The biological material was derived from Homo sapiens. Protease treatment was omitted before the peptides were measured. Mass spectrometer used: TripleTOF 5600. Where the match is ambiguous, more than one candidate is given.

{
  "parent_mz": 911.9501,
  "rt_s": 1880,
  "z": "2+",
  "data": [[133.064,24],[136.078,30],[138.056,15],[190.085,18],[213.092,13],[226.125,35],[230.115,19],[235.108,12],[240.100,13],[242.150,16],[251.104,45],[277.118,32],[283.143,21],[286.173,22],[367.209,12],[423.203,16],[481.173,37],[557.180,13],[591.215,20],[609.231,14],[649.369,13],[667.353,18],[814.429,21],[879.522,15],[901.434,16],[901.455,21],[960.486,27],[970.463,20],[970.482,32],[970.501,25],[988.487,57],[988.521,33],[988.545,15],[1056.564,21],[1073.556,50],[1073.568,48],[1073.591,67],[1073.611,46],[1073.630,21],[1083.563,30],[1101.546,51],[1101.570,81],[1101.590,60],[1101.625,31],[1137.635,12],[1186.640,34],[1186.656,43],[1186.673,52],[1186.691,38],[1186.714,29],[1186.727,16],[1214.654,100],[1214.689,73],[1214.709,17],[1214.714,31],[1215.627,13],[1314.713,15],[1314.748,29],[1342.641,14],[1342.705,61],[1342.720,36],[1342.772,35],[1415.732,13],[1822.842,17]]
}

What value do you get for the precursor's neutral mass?
The m/z less the proton mass (1.00728), all multiplied by 2, is 1821.886 Da.

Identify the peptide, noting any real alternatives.
GPQLRDFSSIIQTCSGN (0.99)

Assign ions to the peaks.
190.09: y2, 277.12: y3, 283.14: b3, 481.17: y5, 591.22: y6-H2O, 609.23: y6, 667.35: b6, 814.43: b7, 901.46: b8, 960.49: a9, 970.48: b9-H2O, 988.49: b9, 1083.56: b10-H2O, 1101.57: b10, 1186.66: a11, 1214.65: b11, 1314.71: a12, 1342.71: b12

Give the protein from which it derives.
Syntaxin-12 (STX12, Q86Y82), residues 16 to 32.